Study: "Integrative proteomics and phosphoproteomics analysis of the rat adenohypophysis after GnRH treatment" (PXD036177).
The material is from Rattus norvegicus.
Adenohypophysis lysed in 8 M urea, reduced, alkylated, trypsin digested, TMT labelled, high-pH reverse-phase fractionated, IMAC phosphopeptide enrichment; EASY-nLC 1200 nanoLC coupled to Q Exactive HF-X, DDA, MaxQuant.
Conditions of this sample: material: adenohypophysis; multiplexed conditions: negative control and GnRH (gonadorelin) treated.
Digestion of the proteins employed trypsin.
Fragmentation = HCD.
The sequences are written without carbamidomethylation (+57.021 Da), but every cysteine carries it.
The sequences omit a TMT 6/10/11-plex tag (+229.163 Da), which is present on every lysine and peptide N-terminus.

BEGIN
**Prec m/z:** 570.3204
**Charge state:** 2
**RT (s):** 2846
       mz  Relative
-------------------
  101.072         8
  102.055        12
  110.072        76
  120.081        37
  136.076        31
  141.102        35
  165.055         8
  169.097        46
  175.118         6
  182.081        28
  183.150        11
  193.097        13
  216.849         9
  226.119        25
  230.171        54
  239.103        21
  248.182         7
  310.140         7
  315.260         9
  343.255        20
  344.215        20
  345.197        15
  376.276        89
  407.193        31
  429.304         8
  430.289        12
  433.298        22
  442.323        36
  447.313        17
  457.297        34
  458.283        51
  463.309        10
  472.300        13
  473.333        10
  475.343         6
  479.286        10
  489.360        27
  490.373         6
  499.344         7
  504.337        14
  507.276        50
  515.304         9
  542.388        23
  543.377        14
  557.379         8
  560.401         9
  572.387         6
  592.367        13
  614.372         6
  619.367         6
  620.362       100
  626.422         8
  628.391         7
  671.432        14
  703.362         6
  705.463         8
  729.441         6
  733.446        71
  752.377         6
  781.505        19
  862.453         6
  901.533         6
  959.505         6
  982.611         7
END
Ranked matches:
1. NYLLPAGY (confidence 99%)
PTMs: only the fixed ones; Chemical formula: C52[13C]4H83N10[15N]O14; Mass error: +3.2 ppm; Share of listed intensity explained: 36%; Bonds covered: 7 of 7; Observed mass: 1138.626 Da
Explained peaks:
  136.08 imm(Y)
  182.08 y1+
  226.12 internal PAG
  230.17 whole tag
  239.10 y2+
  310.14 y3+
  344.22 b1+
  407.19 y4+
  479.29 a2+
  507.28 b2+
  592.37 a3+
  620.36 b3+
  733.45 b4+
  901.53 b6+